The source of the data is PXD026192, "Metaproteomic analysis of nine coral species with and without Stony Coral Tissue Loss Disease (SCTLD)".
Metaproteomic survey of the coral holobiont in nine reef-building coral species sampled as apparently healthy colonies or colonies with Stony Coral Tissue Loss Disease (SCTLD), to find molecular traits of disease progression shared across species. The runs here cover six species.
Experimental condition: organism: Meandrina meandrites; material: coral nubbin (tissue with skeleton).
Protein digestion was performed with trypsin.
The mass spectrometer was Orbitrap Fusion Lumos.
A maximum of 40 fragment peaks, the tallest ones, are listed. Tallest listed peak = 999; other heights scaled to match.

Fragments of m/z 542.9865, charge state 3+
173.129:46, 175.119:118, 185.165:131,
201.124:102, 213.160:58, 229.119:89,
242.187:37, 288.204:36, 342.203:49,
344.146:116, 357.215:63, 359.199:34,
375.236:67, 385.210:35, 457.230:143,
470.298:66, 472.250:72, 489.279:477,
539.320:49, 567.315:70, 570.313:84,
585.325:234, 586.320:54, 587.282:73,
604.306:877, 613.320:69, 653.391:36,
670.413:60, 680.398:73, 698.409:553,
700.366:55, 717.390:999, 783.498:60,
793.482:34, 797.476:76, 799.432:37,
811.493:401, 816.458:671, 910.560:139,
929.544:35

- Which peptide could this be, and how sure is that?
  LKDLDLIVLDNSLR [high]

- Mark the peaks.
  internal-SL-CO at 173.129; y1 at 175.119; internal-IV-CO at 185.165; internal-SL at 201.124; internal-IV at 213.160; internal-DL at 229.119; b2 at 242.187; y2 at 288.204; internal-LDL at 342.203; internal-DLD at 344.146; b3 at 357.215; y6++ at 359.199; y3 at 375.236; internal-DLDL at 457.230; b4 at 470.298; y4-NH3 at 472.250; y4 at 489.279; b5-H2O at 567.315; b5 at 585.325; y5-NH3 at 587.282; y5 at 604.306; a6 at 670.413; b6-H2O at 680.398; b6 at 698.409; y6-NH3 at 700.366; y6 at 717.390; a7 at 783.498; b7-H2O at 793.482; y7-NH3 at 799.432; b7 at 811.493; y7 at 816.458; b8 at 910.560; y8 at 929.544

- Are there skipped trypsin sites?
  The number of missed sites is 1: after K2.

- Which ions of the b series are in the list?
  b2, b3, b4, b5, b6, b7 and b8.